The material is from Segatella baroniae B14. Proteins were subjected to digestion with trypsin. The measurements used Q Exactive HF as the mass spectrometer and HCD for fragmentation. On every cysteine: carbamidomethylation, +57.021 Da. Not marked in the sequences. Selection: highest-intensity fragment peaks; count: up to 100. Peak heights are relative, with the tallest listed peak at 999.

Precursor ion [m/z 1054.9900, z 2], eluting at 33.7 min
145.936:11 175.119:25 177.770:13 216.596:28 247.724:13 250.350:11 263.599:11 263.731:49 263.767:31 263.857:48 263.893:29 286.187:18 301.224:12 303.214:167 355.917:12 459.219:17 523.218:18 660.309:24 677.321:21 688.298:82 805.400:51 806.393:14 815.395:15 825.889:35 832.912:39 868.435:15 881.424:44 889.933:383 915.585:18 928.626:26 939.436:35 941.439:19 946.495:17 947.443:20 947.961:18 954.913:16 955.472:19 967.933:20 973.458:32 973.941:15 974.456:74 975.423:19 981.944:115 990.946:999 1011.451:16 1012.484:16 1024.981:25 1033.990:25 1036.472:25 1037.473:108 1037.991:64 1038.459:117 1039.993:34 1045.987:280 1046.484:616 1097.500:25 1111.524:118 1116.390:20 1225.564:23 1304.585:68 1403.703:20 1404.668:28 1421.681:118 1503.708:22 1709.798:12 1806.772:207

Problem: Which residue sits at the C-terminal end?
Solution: K, that is, lysine.

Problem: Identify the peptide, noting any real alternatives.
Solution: SQDNSRPVQYEQAGMDRK (prob. 0.99)

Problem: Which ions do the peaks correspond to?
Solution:
- 303.21: y2
- 805.40: y7
- 1097.50: y9
- 1225.56: y10
- 1421.68: y12
- 832.91: y14^2
- 889.93: y15^2
- 947.44: y16^2
- 688.30: b6
- 1012.48: b9
- 1304.59: b11
- 1806.77: b16
- 981.94: b17^2
- 286.19: y2-17
- 660.31: y6-17
- 1404.67: y12-17
- 881.42: y15-17^2
- 1045.99: precursor-18^2
- 1046.48: precursor-17^2